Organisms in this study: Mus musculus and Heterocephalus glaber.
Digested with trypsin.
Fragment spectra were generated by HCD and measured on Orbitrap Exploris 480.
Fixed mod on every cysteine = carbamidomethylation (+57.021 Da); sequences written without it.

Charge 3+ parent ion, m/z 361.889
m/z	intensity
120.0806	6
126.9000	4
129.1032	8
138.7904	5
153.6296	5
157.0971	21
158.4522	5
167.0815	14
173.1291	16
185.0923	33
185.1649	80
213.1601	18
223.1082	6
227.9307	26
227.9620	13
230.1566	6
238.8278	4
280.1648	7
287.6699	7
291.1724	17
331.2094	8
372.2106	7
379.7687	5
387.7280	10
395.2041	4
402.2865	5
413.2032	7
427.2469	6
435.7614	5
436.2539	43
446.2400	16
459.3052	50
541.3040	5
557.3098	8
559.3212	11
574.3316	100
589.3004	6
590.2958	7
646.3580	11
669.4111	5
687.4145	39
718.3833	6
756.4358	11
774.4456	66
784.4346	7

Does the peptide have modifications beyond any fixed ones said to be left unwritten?
Yes, record deamidation on N6.

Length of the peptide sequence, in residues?
The peptide is 10 residues long.

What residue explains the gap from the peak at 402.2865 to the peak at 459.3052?
The gap comes to 57.0187. The residue that fits is glycine (G), residue mass 57.0215.

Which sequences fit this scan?
LVPSIN[+0.9840]GVRK (99%)

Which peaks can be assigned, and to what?
129.10: y1-H2O | 157.10: internal-GV | 167.08: internal-PS-H2O | 185.09: internal-PS | 185.16: a2 | 213.16: b2 | 230.16: y4++ | 287.67: y5++ | 291.17: y8+++ | 387.73: y7++ | 402.29: y3 | 413.20: internal-PSIN[+0.9840] | 427.25: y8-H2O++ | 436.25: y8++ | 459.31: y4 | 557.31: y5-NH3 | 574.33: y5 | 687.41: y6 | 756.44: y7-H2O | 774.45: y7